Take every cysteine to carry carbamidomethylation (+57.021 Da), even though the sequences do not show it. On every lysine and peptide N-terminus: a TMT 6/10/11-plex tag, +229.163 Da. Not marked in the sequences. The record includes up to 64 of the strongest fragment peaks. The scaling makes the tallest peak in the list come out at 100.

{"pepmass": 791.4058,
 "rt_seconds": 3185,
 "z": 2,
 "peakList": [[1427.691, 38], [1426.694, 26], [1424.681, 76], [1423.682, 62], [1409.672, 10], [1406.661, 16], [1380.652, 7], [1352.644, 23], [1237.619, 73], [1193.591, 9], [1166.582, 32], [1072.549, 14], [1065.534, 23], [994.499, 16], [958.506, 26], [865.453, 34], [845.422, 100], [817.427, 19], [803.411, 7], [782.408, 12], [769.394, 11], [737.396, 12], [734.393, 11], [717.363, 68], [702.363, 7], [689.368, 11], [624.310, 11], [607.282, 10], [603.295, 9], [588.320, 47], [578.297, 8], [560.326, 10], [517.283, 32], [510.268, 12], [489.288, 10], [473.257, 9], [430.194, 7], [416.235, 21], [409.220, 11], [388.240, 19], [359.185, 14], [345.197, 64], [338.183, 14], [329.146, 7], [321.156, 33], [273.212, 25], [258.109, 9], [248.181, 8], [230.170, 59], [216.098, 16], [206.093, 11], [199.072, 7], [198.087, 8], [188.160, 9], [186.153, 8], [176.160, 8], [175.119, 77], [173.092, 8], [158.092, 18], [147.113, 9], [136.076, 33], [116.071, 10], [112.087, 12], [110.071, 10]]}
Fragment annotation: 175.12: y1, 338.18: y2, 409.22: y3, 510.27: y4, 624.31: y5, 737.40: y6, 865.45: y7, 994.50: y8, 1065.53: y9, 1166.58: y10, 1237.62: y11, 345.20: b1, 416.24: b2, 517.28: b3, 588.32: b4, 717.36: b5, 845.42: b6, 958.51: b7, 1072.55: b8, 158.09: y1-NH3, 321.16: y2-NH3, 607.28: y5-NH3, 388.24: a2, 489.29: a3, 560.33: a4, 689.37: a5, 817.43: a6, 782.41: prec-H2O²⁺, 173.09: int(AT), 198.09: int(NT-H2O), 216.10: int(NT), 258.11: int(EQ), 329.15: int(AEQ), 430.19: int(TAEQ), 112.09: imm R-NH3, 136.08: imm Y, 230.17: cleaved tag
Candidate peptides: {"DATAEQINTAYR": "99%"}
Modified residues: only the fixed ones
Theoretical neutral mass: 1580.7997 Da
Mass error: -1.7 ppm
Share of listed intensity explained: 69%
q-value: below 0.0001
Organism: Drosophila melanogaster
Observed mass: 1580.797 Da
Residues the ladder does not order: none

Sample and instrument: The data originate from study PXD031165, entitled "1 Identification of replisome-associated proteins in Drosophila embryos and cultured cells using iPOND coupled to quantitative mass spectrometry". The material is from Drosophila melanogaster. Experimental condition: extract: iPOND streptavidin pull-down of EdU-labelled nascent chromatin; multiplexed conditions: EdU pulse and thymidine chase replicates. Digested with trypsin. The method of fragmentation was HCD.